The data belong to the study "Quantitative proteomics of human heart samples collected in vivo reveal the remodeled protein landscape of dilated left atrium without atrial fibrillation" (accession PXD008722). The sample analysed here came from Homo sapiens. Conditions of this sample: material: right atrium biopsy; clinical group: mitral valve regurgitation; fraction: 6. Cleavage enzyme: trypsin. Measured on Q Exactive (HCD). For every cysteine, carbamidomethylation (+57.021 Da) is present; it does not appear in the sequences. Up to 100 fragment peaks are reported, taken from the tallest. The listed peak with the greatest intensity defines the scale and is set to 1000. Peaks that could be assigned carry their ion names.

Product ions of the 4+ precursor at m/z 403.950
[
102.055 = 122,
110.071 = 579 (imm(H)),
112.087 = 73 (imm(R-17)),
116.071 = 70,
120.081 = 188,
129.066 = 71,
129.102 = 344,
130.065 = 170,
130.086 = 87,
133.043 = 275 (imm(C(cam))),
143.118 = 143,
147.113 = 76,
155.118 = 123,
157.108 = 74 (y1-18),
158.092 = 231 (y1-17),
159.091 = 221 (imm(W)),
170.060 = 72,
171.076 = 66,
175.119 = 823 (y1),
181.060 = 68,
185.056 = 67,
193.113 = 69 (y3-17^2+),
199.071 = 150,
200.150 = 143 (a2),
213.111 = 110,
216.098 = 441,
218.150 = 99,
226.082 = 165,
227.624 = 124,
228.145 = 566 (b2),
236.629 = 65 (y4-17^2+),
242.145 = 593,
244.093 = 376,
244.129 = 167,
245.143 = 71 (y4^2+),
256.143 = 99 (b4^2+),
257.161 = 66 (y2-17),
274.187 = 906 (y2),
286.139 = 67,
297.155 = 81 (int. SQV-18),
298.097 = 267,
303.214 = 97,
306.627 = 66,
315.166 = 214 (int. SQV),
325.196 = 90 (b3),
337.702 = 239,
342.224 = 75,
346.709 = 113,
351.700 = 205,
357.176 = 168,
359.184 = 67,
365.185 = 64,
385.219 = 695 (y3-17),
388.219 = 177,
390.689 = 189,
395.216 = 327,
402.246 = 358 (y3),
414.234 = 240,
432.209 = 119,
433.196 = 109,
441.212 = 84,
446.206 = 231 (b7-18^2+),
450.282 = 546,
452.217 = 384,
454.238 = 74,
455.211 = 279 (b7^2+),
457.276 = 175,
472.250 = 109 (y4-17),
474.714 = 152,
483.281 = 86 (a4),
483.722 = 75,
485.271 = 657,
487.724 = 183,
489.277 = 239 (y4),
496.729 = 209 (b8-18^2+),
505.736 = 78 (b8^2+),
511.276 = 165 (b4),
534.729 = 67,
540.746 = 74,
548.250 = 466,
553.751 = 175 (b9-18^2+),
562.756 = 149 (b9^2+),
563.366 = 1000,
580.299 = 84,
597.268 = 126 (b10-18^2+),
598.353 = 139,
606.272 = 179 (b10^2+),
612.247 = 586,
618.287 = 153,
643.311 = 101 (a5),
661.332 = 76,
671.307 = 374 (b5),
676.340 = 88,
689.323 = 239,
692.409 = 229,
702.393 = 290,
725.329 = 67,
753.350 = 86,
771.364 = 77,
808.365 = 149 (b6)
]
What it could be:
- RAPWCHTTNSQVR	99%
PTMs: only the fixed ones | Molecular formula: C67H105N25O20S | Theoretical neutral mass: 1611.7688 Da | Bonds covered: 11 of 12